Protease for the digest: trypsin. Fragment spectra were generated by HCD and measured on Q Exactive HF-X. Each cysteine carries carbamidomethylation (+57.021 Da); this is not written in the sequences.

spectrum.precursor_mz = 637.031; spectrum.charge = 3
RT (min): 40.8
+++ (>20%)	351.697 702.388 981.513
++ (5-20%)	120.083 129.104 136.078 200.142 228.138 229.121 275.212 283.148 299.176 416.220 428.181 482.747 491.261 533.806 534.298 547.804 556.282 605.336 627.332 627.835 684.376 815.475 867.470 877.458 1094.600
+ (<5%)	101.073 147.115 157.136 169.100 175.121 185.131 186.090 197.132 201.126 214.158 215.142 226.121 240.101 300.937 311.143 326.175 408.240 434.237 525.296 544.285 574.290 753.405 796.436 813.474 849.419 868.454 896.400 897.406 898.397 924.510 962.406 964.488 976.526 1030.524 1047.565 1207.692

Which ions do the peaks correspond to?
y7 at 702.388; b9 at 981.513; y7(2+) at 351.697; b9(2+) at 491.261; y8 at 815.475; b10 at 1094.600; y1-H2O at 129.104; int PASGD at 428.181; y2 at 275.212; int PASGDK at 556.282; b9-NH3(2+) at 482.747; y5 at 534.298; int NI at 228.138; b8 at 867.470; int ANI at 299.176; int NI-CO at 200.142; y6 at 605.336; b10(2+) at 547.804; b2 at 229.121; y7-H2O at 684.376; int PV at 197.132; y1 at 147.115; b7 at 796.436; y8(2+) at 408.240; b9-NH3 at 964.488; int PVE at 326.175; int PA at 169.100; b8(2+) at 434.237; b11 at 1207.692; int AN at 186.090; a2 at 201.126

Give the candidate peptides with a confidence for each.
LDNKPVEANILPASGDKK, secure, 99%

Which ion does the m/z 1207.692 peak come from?
The annotation at m/z 1207.692 is b11, which stands for the first 11 residues (LDNKPVEANIL), charge 1+.

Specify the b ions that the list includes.
b2, b7, b8, b9, b10 and b11.

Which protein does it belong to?
Aspartate-semialdehyde dehydrogenase (asd, A0A1D2LWF2, Brochothrix thermosphacta), residues 178 to 195.

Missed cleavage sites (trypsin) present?
The chain stayed uncut after K17, which makes 1.